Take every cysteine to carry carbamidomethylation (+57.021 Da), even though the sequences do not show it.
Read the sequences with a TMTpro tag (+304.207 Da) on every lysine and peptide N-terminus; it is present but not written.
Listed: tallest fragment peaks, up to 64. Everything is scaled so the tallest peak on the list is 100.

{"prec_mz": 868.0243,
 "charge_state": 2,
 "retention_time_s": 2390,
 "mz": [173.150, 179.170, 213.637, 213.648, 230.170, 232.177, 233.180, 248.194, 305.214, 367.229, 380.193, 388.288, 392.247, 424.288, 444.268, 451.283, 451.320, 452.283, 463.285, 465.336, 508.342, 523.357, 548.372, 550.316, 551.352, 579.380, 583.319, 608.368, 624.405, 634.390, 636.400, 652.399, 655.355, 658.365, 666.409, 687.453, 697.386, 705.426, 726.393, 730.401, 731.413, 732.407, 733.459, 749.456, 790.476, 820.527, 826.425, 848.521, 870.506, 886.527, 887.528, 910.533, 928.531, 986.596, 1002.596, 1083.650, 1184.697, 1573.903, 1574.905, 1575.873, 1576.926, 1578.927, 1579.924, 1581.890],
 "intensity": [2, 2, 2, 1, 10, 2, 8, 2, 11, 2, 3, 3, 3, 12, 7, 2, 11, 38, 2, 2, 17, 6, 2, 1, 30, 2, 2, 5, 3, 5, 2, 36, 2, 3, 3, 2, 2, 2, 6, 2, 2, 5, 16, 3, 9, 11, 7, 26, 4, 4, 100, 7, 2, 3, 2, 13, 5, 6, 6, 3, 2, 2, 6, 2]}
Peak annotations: 451.320 is y1+ | 508.342 is y2+ | 636.400 is y3+ | 733.459 is y4+ | 790.476 is y5+ | 887.528 is y6+ | 444.268 is y6++ | 986.596 is y7+ | 1083.650 is y8+ | 1184.697 is y9+ | 452.283 is b1+ | 551.352 is b2+ | 652.399 is b3+ | 749.456 is b4+ | 848.521 is b5+ | 1002.596 is b7+ | 870.506 is y6-NH3+ | 634.390 is b3-H2O+ | 424.288 is a1+ | 523.357 is a2+ | 624.405 is a3+ | 820.527 is a5+ | 380.193 is internal PGPQ | 305.214 is intact tag
Rank 1: FVTPVPGPQGK
Confidence: 99%
Mods: only the fixed ones
Calculated monoisotopic mass: 1734.0325 Da
Matched intensity: 74%
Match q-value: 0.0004
Source protein: Zinc finger protein 609 (ZNF609, O15014)
Protein positions: 74-84
Organism: Homo sapiens
Measured neutral mass: 1734.034 Da
Residues the ladder does not order: none

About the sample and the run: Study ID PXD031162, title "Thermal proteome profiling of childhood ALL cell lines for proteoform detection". Sample from Homo sapiens. Thermal proteome profiling of 20 childhood B cell precursor acute lymphoblastic leukemia cell lines was used to detect functional proteoform groups from peptide melting curves and to link proteoform thermal stability to drug sensitivity. Each TMTpro 16-plex set combines eight heating temperatures (41–63 °C) of two cell lines and was deeply fractionated by HiRIEF before LC-MS/MS. Proteins were cut into peptides with trypsin. The measurements used Q Exactive HF as the mass spectrometer and HCD for fragmentation.